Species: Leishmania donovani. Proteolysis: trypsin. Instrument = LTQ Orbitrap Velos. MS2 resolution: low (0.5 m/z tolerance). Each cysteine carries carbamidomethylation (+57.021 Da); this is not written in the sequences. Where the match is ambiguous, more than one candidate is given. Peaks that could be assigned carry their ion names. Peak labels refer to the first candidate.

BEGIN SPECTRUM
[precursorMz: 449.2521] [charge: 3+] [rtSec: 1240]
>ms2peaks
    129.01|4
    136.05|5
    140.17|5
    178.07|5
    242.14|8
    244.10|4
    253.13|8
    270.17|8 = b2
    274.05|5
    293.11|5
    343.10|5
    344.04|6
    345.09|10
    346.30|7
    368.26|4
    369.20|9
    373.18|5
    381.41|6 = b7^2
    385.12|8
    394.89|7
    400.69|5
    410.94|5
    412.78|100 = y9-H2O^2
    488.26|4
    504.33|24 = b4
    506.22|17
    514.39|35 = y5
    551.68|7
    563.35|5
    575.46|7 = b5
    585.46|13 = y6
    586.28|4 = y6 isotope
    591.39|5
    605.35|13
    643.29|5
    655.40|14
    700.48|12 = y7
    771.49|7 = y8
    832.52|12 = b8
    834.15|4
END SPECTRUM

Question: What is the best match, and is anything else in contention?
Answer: LRPHAADAPAQAK
ID confidence: 0.99

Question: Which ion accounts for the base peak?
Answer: You are looking at y9-H2O^2 at m/z 412.78, which corresponds to the last 9 residues (AADAPAQAK), charge 2+ after loss of water.